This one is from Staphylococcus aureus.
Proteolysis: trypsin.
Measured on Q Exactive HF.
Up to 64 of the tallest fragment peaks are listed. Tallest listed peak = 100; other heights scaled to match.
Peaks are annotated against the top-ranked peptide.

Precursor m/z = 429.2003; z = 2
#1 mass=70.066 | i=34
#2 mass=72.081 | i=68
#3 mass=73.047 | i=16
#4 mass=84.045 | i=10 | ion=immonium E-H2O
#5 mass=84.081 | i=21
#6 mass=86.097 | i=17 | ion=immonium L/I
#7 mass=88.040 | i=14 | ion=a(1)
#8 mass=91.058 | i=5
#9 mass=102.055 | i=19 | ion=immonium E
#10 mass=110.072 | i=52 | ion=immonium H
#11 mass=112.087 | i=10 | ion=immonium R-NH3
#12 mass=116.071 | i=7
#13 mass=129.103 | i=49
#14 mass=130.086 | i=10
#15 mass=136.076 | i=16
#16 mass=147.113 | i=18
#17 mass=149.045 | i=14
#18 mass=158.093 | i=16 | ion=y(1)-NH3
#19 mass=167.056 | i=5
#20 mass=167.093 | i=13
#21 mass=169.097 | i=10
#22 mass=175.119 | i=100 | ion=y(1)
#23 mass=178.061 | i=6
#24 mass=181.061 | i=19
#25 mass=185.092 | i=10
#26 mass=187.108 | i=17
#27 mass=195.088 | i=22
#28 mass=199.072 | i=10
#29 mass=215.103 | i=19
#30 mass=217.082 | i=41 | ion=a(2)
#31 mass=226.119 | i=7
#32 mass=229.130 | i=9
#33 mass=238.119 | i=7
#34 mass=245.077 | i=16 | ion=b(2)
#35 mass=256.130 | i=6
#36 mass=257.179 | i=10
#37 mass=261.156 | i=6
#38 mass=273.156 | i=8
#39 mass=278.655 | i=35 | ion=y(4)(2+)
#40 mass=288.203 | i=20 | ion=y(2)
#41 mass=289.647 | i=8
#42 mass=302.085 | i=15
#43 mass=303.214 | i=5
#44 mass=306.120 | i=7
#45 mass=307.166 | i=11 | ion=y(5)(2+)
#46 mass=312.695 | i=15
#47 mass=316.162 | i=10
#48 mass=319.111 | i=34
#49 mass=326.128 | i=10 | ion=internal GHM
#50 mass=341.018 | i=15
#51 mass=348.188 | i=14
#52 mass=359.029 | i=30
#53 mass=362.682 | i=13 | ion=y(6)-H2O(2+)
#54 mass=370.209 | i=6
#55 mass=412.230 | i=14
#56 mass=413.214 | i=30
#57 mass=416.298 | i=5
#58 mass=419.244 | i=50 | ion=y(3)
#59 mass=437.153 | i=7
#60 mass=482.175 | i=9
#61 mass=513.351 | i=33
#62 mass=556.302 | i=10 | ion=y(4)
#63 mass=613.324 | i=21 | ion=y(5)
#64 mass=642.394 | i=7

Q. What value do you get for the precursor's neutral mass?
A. Neutral mass = 2 × (m/z − 1.00728) = 856.386 Da.

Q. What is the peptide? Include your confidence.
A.
1) DEGHMLR - firm